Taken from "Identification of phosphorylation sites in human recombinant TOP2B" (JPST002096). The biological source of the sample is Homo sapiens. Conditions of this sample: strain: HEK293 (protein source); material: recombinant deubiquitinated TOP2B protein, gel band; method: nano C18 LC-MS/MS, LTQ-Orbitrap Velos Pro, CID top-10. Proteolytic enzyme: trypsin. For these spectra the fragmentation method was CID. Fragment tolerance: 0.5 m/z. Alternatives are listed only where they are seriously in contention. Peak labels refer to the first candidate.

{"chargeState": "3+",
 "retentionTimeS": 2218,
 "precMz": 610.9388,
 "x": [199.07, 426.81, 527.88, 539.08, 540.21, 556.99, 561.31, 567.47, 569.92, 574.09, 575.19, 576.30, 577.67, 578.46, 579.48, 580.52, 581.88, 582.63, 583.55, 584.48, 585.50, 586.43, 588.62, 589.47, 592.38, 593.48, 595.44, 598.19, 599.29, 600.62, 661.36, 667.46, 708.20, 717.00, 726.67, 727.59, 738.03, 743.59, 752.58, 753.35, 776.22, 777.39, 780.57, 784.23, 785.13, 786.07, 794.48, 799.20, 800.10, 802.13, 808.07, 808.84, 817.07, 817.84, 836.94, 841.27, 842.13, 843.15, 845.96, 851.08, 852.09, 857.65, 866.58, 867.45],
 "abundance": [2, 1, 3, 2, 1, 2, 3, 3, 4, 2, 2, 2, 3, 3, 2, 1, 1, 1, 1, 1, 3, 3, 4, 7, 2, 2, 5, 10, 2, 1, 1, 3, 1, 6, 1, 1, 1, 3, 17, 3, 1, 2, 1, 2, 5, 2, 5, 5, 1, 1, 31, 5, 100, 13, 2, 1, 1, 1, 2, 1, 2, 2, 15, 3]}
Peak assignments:
b2 199.07
b10(2+) 527.88
y5 561.31
y12(2+) 667.46
y13(2+) 717.00
y14(2+) 752.58
b15(2+) 794.48
y15-18(2+) 808.07
y15(2+) 817.07
y16(2+) 866.58
Putative IDs:
* VVEAVNSDSDSEFGIPK, carrying a calcium ion in place of two protons (+37.947 Da) at an undetermined site [90%]
Organism: Homo sapiens